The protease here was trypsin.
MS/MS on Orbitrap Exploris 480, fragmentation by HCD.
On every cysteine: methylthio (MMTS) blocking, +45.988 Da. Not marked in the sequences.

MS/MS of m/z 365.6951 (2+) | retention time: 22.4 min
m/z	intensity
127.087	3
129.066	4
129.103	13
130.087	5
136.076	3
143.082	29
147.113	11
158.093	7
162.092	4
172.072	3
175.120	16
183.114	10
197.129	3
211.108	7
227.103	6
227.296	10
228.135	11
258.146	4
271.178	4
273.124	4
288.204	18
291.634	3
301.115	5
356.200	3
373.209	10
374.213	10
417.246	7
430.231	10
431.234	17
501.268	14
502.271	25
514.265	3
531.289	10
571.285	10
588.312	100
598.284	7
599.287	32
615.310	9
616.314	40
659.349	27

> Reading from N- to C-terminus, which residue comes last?
Residue: arginine (R).

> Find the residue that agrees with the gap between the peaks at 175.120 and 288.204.
The difference is 113.084, which corresponds to leucine or isoleucine (L/I), residue mass 113.084.

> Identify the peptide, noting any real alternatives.
AAGNELR - 99%

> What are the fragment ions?
175.120	y1
288.204	y2
417.246	y3
531.289	y4
588.312	y5
659.349	y6
143.082	b2
158.093	y1-NH3
271.178	y2-NH3
514.265	y4-NH3
571.285	y5-NH3
129.066	int AG
172.072	int GN
301.115	int GNE

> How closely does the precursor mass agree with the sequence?
The computed m/z is 365.6958; the error is therefore -1.8 ppm.

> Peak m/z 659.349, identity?
m/z: 659.349 | Ion: y6 | Description: the last 6 residues (AGNELR), charge 1+

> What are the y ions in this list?
y1, y2, y3, y4, y5 and y6.

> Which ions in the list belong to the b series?
b2.